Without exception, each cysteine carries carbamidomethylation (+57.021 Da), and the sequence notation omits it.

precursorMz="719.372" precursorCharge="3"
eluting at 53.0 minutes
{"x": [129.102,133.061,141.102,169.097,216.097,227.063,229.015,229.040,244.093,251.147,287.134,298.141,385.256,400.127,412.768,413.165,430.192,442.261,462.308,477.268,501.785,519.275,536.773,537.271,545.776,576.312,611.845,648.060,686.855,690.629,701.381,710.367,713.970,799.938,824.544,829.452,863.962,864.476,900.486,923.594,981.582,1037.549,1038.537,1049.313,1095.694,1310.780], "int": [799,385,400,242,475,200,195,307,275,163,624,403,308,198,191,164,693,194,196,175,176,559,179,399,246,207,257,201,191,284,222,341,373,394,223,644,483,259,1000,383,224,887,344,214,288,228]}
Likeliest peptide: KLERALLVTASQCQQPAEN (fairly confident)
Modified residues: only the fixed ones; Molecular formula: C90H154N28O31S; Matched intensity: 31%; From protein: Adenylyl cyclase-associated protein 1 (CAP1, Q01518); Residues: 81-99
Ion assignments:
y4	430.192
internal ASQ	287.134
b15^2	863.962
internal PAE	298.141
b14^2	799.938
y1	133.061
b8	923.594
b10	1095.694
y2-18	244.093
b12	1310.780
b7	824.544
b8^2	462.308
b7^2	412.768
y4-17	413.165

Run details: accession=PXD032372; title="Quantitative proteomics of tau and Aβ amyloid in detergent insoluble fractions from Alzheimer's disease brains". Species of origin: Homo sapiens. Sample details: material: frontal cortex; clinical group: Alzheimer's disease. enzyme=Lys-N. Precursors were fragmented using HCD; instrument: Orbitrap Eclipse.